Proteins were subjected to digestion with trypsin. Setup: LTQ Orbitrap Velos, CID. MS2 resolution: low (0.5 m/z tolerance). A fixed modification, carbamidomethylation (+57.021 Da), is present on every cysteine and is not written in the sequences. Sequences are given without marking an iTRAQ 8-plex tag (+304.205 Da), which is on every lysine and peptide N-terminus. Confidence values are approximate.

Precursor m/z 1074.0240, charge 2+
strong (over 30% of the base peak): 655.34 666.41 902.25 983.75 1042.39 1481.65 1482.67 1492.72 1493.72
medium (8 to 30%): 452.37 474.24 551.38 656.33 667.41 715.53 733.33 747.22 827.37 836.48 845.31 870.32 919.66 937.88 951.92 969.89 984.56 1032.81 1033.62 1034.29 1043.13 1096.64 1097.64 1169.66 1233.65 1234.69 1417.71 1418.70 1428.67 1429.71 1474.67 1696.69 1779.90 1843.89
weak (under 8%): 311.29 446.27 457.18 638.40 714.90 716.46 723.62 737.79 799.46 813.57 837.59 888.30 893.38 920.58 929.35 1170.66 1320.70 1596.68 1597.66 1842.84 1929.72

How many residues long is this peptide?
16 residues.

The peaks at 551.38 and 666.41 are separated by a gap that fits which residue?
The separation is 115.03, consistent with aspartate (D) at residue mass 115.03.

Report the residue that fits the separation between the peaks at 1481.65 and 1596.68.
The step is 115.03; aspartate (D) has residue mass 115.03 and matches it.

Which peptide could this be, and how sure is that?
FVDGLM[Oxidation]IHSGDPVNYY
Estimated probability: 0.99

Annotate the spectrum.
b1 at 452.37, b2 at 551.38, a3 at 638.40, y5 at 655.34, b3 at 666.41, b3 isotope at 667.41, y7 at 827.37, b5 at 836.48, b5 isotope at 837.59, b14++ at 902.25, b15++ or b6 at 983.75, b7 at 1096.64, b8 at 1233.65, b8 isotope at 1234.69, b9 at 1320.70, b11-H2O at 1474.67, y13 at 1481.65, y13 isotope at 1482.67, b11 at 1492.72, b11 isotope at 1493.72, y14 at 1596.68, y14 isotope at 1597.66

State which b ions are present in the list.
b1, b2, b3, b5, b7, b8, b9, b11 and b14.

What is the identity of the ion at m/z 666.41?
m/z 666.41 is due to b3, that is, the first 3 residues (FVD), charge 1+.

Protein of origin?
Small ribosomal subunit protein uS3 (Rps3, P62909, Rattus norvegicus), residues 152 to 167; number of other genes with the same peptide: 2.